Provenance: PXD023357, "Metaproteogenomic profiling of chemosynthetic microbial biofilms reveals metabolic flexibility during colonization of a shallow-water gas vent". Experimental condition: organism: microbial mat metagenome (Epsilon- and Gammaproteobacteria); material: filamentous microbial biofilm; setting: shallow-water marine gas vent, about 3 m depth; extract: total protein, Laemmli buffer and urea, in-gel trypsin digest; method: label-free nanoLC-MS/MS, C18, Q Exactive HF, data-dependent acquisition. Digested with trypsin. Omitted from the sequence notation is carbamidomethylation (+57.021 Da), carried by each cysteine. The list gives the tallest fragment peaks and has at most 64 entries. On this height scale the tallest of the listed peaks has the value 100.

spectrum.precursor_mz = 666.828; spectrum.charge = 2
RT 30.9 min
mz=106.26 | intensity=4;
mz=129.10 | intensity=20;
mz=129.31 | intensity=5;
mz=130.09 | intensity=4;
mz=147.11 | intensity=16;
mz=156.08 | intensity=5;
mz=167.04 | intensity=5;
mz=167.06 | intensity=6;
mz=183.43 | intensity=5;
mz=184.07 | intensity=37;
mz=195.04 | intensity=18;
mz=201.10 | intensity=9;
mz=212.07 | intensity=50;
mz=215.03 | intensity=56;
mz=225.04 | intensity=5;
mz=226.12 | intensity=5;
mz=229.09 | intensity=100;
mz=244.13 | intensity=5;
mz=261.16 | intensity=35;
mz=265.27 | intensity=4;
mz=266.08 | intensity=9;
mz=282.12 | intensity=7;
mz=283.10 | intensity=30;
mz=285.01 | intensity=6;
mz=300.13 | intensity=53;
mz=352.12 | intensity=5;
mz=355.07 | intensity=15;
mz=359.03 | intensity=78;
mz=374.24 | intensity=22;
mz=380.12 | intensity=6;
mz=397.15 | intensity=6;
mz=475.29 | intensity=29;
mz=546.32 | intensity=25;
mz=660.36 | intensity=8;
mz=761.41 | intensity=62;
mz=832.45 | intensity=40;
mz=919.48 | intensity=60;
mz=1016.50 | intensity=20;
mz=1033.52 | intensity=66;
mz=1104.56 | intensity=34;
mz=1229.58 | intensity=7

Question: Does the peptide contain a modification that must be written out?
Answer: No, none.

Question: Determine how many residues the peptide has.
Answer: 13 amino acid residues.

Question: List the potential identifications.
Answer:
1. NNSNAATNATLNK (99%)

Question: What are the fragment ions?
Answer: 129.10 is y1-H2O; 130.09 is y1-NH3; 147.11 is y1; 201.10 is a2; 212.07 is b2-NH3; 229.09 is b2; 244.13 is y2-NH3; 261.16 is y2; 374.24 is y3; 475.29 is y4; 546.32 is y5; 660.36 is y6; 761.41 is y7; 832.45 is y8; 1104.56 is y11

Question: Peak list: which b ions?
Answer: b2.

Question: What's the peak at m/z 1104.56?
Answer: It is y11 at m/z 1104.56: the last 11 residues (SNAATNATLNK), charge 1+.

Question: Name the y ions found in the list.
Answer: y1, y2, y3, y4, y5, y6, y7, y8 and y11.

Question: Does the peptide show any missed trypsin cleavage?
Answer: It has none.